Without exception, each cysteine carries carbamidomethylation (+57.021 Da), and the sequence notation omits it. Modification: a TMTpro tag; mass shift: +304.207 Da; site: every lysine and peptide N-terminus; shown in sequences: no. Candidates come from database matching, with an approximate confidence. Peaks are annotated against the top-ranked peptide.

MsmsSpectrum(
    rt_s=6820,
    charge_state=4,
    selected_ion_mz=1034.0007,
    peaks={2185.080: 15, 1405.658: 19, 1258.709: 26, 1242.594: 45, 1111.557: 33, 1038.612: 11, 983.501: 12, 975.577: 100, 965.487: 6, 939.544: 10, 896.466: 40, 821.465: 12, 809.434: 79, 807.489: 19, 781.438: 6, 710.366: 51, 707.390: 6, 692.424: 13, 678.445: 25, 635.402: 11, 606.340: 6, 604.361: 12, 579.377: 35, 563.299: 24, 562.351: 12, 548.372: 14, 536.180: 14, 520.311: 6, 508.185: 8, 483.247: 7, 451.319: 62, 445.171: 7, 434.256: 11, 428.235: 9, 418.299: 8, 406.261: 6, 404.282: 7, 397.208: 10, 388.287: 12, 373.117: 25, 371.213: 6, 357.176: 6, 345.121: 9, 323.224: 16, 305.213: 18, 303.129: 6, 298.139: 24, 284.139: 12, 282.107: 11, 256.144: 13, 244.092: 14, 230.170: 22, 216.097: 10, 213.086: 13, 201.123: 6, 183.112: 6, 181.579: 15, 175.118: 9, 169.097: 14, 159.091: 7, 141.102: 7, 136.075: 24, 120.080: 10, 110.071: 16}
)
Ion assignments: 120.080 imm(F), 136.075 imm(Y), 141.102 internal PA-CO, 159.091 imm(W), 169.097 internal PA, 213.086 internal PD, 216.097 internal SQ, 244.092 internal DQ, 256.144 internal PW-CO, 284.139 internal PW, 298.139 internal PAE, 303.129 internal SSQ, 305.213 tag ion, 357.176 internal DQI, 373.117 internal PDC, 397.208 internal PAEV, 406.261 a1, 434.256 b1, 451.319 y1, 536.180 internal PDCY, 562.351 y2-NH3, 563.299 b2, 579.377 y2, 678.445 y3, 710.366 b3, 781.438 a4, 807.489 y4, 809.434 b4, 896.466 b5, 965.487 b6-H2O, 975.577 y6, 983.501 b6, 1111.557 b7, 1242.594 b8, 1258.709 y8, 1405.658 b9
Best match: EEFVSSQMYSTNYDQILPDCYPWPAEVQK
Estimated confidence: confident
Close rivals: n/a
PTMs: only the fixed ones | Molecular formula: C174[13C]14H276N38[15N]4O58S2 | Calculated monoisotopic mass: 4131.9731 Da | Error: +0.1 ppm | Explained intensity: 74% | Bonds covered: 15 of 28 | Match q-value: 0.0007 | From protein: NADP-dependent malic enzyme (Me1, P06801) | Organism: Mus musculus | Stretches of unproven order: S10-Y21, P22-W23, P24-A25

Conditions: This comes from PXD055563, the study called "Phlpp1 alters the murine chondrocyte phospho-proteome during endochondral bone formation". Biological source: Mus musculus. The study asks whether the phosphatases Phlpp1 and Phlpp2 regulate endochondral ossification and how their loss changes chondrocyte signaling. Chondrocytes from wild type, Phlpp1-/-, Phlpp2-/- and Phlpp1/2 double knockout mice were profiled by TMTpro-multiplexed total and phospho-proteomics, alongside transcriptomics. Sample details: material: chondrocytes; extract: total protein (unenriched); fraction: 11. The digesting enzyme was trypsin. Mass spectrometer used: Orbitrap Fusion Lumos.